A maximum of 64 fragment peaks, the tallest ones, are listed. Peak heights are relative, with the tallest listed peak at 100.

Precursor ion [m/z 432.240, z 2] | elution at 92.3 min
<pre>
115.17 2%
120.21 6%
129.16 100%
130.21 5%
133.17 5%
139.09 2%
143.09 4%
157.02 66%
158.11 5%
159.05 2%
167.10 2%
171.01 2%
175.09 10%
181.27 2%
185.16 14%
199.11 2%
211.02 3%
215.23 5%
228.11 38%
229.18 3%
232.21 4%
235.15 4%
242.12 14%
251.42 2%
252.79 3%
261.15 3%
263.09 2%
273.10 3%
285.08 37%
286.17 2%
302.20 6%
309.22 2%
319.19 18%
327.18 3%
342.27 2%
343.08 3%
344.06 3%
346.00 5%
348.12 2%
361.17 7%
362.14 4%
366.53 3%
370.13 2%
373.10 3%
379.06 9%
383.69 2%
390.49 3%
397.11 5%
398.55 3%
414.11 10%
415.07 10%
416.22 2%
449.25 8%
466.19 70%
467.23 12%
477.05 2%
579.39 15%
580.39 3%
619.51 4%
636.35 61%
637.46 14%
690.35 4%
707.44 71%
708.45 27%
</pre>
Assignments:
175.09  y1 +R
232.21  y2 +G
319.19  y3 +S
466.19  y4 +F
579.39  y5 +L
636.35  y6 +G
707.44  y7 +A
157.02  b1 +(+43.01)-I
228.11  b2 +A
285.08  b3 +G
690.35  y7-17
129.16  a1
467.23  y4 M+1
580.39  y5 M+1
637.46  y6 M+1
708.45  y7 M+1
Proposed sequence: (+43.01)-IAGLFSGR
How sure: 85%
Calculated mass: 862.4661 Da; Bonds covered: 7 of 7; Source protein: Acetolactate synthase small subunit (ilvN, A0A1S1P219); Position in protein: 36-43; Species: Methylorubrum extorquens; Residues whose order the peaks leave open: none

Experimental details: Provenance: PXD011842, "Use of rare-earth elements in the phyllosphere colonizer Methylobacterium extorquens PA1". Biological source: Methylorubrum extorquens PA1. Enzyme: trypsin. MS/MS on Orbitrap Fusion, fragmentation by HCD. Expect fragment mass errors of up to 0.5 m/z.